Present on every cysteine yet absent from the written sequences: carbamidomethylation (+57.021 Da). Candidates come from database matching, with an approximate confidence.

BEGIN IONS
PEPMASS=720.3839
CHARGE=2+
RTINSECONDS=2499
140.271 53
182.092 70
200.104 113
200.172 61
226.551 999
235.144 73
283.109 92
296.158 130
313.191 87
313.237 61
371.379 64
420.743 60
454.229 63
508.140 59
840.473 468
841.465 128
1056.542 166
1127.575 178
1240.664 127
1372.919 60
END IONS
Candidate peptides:
  QALASEPNNLNLR: 90%
Theoretical neutral mass: 1438.7528 Da
Precursor error: +0.3 ppm
Intensity explained: 47%
Bonds covered: 4 of 12
Protein match: RNA polymerase II-associated protein (FOMPIDRAFT_1057960, S8EHX0)
Order not shown by the fragments: Q1-A2, S5-E6, P7-R13
Ion assignments: 840.473 (y7), 1127.575 (y10), 1056.542 (y9), 296.158 (b3-NH3), 1240.664 (y11), 200.104 (b2), 313.191 (b3), 182.092 (b2-H2O), 454.229 (b5-NH3), 420.743 (y7++)

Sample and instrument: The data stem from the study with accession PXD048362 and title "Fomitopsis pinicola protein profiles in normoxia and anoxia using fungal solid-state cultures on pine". Species: Fomitopsis pinicola. Proteins were cut into peptides with trypsin. Run on Orbitrap Exploris 480.